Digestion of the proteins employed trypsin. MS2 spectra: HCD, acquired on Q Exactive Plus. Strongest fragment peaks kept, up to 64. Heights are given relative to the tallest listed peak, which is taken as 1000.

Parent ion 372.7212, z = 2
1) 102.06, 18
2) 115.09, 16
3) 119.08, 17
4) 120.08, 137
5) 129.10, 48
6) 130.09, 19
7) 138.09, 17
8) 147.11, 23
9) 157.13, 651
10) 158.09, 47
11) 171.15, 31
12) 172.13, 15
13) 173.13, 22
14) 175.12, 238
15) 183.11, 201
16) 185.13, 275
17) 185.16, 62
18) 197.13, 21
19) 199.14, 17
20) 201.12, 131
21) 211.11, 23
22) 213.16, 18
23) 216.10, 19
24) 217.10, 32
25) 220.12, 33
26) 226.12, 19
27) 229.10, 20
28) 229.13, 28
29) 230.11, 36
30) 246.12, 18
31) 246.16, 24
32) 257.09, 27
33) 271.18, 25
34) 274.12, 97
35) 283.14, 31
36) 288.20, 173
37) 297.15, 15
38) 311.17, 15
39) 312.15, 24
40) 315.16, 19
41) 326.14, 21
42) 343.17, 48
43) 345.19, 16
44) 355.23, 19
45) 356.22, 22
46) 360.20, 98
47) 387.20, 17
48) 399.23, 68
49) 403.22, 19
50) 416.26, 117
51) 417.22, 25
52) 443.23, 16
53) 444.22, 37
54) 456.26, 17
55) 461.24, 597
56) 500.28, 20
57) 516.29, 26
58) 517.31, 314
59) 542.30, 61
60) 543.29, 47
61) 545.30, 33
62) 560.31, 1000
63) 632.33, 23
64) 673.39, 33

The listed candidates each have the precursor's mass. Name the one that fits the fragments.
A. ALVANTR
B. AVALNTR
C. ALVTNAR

Answer: C (ALVTNAR). b and y ions matched: 5 for A, 2 for B and 7 for C.

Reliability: very high, 99%
Ions assigned:
157.13  a2
158.09  y1-NH3
173.13  VT-CO internal
175.12  y1
183.11  VT-H2O internal
185.13  b2
185.16  LV-CO internal
201.12  VT internal
213.16  LV internal
216.10  TN internal
229.13  y2-NH3
246.16  y2
297.15  VTN-H2O internal
315.16  VTN internal
343.17  y3-NH3
360.20  y3
443.23  y4-H2O
444.22  y4-NH3
461.24  y4
542.30  y5-H2O
543.29  y5-NH3
560.31  y5
673.39  y6